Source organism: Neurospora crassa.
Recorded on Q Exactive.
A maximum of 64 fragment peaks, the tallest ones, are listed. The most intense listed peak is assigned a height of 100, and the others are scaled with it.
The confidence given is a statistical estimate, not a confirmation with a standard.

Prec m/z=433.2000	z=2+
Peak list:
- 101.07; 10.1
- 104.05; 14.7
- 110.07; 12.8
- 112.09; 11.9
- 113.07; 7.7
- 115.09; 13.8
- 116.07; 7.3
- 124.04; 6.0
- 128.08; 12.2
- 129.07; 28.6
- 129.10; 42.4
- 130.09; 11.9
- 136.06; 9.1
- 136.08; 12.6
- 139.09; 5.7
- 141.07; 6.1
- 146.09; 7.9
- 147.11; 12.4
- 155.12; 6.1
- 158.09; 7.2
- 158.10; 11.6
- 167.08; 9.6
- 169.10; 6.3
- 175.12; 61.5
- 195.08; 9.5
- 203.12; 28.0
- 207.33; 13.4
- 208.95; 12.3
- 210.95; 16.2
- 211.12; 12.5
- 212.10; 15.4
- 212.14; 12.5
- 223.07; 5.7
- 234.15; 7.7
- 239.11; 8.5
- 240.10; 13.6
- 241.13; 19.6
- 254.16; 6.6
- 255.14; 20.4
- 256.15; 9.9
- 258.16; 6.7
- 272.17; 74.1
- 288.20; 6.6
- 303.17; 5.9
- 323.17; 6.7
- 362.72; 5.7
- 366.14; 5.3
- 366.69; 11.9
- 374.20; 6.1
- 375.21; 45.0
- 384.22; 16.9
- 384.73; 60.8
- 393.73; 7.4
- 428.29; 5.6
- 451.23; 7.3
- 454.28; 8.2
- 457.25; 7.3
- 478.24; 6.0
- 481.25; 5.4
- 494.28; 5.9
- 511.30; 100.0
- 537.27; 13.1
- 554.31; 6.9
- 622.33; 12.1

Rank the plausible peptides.
- QQGS(ph)LPR (confidence 99%)

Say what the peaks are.
- 511.30: y5-H3PO4
- 272.17: y2
- 175.12: y1
- 255.14: y2-NH3
- 384.22: prec-H3PO4 2+
- 240.10: b2-NH3
- 112.09: R-NH3 immonium
- 101.07: a1
- 256.15: y5-H3PO4 2+
- 239.11: b2-H2O
- 454.28: y4-H3PO4
- 158.09: y1-NH3
- 254.16: y2-H2O

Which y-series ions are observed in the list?
y1 and y2.